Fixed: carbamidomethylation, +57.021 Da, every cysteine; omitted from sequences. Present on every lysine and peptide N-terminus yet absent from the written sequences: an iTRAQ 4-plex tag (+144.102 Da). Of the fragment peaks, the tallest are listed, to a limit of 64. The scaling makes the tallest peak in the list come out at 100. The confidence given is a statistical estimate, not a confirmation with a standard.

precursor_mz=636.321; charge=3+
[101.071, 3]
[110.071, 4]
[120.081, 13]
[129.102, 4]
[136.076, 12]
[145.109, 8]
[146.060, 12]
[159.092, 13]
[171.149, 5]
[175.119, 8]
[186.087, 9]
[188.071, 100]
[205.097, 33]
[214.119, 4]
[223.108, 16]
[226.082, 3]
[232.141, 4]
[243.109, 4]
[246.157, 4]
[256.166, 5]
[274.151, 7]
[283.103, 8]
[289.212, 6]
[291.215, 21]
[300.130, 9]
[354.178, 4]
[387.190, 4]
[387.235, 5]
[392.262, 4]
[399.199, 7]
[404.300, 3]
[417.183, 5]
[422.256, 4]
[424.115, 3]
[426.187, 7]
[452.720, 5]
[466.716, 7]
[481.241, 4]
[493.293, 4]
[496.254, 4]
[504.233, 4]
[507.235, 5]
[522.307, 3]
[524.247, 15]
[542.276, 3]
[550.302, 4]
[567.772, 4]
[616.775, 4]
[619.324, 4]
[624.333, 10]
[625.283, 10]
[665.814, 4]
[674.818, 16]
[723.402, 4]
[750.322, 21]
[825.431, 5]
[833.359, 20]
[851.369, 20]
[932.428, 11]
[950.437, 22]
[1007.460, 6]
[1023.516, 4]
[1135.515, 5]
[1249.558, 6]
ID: TTCQDTVGQNVVVGVW
Confidence: 99%
Mods: only the fixed ones
Elemental formula: C79[13C]3H131N22[15N]O27S
Theoretical neutral mass: 1905.9376 Da
Explained intensity: 33%
Cleavages seen: 9 of 15
Assigned peaks: 101.071 = imm(Q), 145.109 = cleaved tag, 159.092 = imm(W), 205.097 = y(1), 246.157 = b(1), 256.166 = internal-VVG, 300.130 = internal-GQN, 399.199 = internal-VGQN, 507.235 = b(3), 750.322 = b(5), 833.359 = b(6)-H2O, 851.369 = b(6), 932.428 = b(7)-H2O, 950.437 = b(7), 1007.460 = b(8), 1135.515 = b(9), 1249.558 = b(10)

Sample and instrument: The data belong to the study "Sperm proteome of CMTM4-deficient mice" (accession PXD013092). Species of origin: Mus musculus. Conditions of this sample: material: sperm; itraq mix: Cmtm4 knockout and wild type. Proteins were cut into peptides with trypsin. Spectra from Q Exactive.